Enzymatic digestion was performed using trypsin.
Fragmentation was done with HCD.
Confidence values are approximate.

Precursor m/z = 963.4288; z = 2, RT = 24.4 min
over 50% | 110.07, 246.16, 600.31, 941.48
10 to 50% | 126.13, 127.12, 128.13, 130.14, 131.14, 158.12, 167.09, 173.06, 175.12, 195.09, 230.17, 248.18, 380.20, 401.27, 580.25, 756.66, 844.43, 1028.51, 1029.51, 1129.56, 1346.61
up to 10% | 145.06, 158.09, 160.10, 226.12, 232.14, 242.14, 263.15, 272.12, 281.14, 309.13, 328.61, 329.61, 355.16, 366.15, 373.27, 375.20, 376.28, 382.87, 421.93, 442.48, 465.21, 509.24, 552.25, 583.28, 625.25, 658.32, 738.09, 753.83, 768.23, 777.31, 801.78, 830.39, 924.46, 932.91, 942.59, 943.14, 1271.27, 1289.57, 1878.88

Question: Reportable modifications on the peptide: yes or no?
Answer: Yes (carbamylation on the N-terminus and carbamidomethylation on C8).

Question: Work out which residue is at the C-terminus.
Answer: Arginine [R].

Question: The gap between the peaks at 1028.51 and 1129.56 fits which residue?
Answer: A difference of 101.05 is observed; it matches threonine (T), residue mass 101.05.

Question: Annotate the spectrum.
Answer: 175.12 = y1, 246.16 = y2, 375.20 = y3, 600.31 = y5, 844.43 = y7, 941.48 = y8, 1028.51 = y9, 1129.56 = y10, 1346.61 = y12, 173.06 = b1, 272.12 = b2, 580.25 = b6, 158.09 = y1-NH3, 583.28 = y5-NH3, 924.46 = y8-NH3, 145.06 = a1, 552.25 = a6, 167.09 = internal GH-CO, 195.09 = internal GH, 226.12 = internal PQ, 309.13 = internal GGGH, 355.16 = internal PQE, 110.07 = imm. H

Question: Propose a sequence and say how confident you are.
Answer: [+43.0058]-EVGGGHGC[+57.0215]TSPPFPQEAR
Assignment confidence: 0.99